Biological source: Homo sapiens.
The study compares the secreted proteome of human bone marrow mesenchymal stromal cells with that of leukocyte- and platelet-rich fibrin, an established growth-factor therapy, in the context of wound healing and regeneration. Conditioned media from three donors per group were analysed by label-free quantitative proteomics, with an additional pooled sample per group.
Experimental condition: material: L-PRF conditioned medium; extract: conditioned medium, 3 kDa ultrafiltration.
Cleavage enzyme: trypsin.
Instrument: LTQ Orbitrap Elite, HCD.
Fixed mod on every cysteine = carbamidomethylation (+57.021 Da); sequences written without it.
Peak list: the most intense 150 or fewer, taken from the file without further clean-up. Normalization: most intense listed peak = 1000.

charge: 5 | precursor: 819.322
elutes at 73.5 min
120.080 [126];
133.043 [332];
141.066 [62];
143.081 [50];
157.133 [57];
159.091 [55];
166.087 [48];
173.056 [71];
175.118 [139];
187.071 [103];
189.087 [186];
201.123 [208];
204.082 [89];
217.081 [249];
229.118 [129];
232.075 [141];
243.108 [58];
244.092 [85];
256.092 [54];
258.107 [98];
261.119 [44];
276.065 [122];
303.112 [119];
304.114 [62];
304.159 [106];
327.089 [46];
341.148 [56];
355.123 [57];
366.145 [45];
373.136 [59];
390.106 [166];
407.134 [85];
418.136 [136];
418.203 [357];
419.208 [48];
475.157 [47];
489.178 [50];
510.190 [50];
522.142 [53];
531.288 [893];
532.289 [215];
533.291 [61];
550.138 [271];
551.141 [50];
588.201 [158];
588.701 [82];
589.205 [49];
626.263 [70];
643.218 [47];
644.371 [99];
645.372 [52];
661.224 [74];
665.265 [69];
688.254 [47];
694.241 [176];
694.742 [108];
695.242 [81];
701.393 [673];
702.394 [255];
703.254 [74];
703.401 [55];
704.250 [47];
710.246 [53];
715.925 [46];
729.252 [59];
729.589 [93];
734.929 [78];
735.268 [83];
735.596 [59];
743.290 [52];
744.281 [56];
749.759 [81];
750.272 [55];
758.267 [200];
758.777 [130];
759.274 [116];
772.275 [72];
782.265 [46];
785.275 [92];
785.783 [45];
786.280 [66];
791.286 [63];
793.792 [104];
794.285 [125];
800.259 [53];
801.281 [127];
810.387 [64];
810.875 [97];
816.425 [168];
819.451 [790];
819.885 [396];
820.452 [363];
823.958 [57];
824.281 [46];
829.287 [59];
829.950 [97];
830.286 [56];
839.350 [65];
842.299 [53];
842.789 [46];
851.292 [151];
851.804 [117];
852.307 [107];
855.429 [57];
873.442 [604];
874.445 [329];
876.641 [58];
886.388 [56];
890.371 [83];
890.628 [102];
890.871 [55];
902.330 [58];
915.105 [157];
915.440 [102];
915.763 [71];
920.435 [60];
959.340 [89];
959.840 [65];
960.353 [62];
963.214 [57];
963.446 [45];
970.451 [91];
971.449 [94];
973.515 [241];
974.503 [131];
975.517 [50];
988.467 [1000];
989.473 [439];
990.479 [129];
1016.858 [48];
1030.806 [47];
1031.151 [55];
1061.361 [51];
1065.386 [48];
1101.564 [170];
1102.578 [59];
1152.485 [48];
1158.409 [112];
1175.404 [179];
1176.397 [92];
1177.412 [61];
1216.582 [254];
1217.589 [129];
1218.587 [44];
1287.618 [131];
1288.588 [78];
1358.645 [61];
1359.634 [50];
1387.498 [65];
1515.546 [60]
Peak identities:
* 988.467 = y9
* 531.288 = y4
* 701.393 = y6
* 873.442 = y8
* 989.473 = y9 iso1
* 418.203 = y3
* 133.043 = a1
* 874.445 = y8 iso1
* 550.138 = b4
* 702.394 = y6 iso1
* 1216.582 = y11
* 217.081 = DT internal
* 532.289 = y4 iso1
* 201.123 = DI-CO internal
* 758.267 = b12^2+
* 189.087 = DT-CO internal
* 1175.404 = b9
* 694.241 = b11^2+
* 1101.564 = y10
* 816.425 = y7
* 390.106 = b3
* 588.201 = b9^2+
* 851.292 = b14^2+
* 232.075 = AC internal
* 175.118 = y1
* 418.136 = DACA internal
* 1287.618 = y12
* 229.118 = DI internal
* 990.479 = y9 iso2
* 1217.589 = y11 iso1
* 276.065 = b2
* 303.112 = ACA internal
* 694.742 = b11^2+ iso1
* 304.159 = y2
* 793.792 = b13^2+
* 187.071 = AD internal
* 644.371 = y5
* 258.107 = AAD internal
* 971.449 = y9-NH3
* 785.275 = b13-NH3^2+
* 1176.397 = b9 iso1
* 970.451 = y9-H2O
* 959.340 = b16^2+
* 244.092 = DQ internal
* 588.701 = b9^2+ iso1
* 695.242 = b11^2+ iso2
* 749.759 = b12-NH3^2+
* 173.056 = GD internal
* 626.263 = PYNHN internal
* 786.280 = b13-NH3^2+ iso2
* 959.840 = b16^2+ iso1
* 1387.498 = b11
* 533.291 = y4 iso2
* 1358.645 = y13
* 1515.546 = b12
* 373.136 = EGDA internal
* 855.429 = y8-H2O
* 703.401 = y6 iso2
* 522.142 = a4
* 842.299 = b14-H2O^2+
* 645.372 = y5 iso1
* 1061.361 = b8
* 551.141 = b4 iso1
* 143.081 = AA internal
* 589.205 = b9^2+ iso2
* 419.208 = y3 iso1
* 842.789 = b14-NH3^2+
* 785.783 = b13-NH3^2+ iso1
* 1218.587 = y11 iso2
Potential peptides:
1. CDNCPYNHNPDQADTDNNGEGDACAADIDGDGILNER	firm
Mods: only the fixed ones; Theoretical neutral mass: 4091.5824 Da; Explained intensity: 62%; Bond coverage: 23 of 36; Precursor neutral mass: 4091.574 Da; Order taken from the database: C1-D2, P5-H8, P10-D11, T15-D16, N17-C24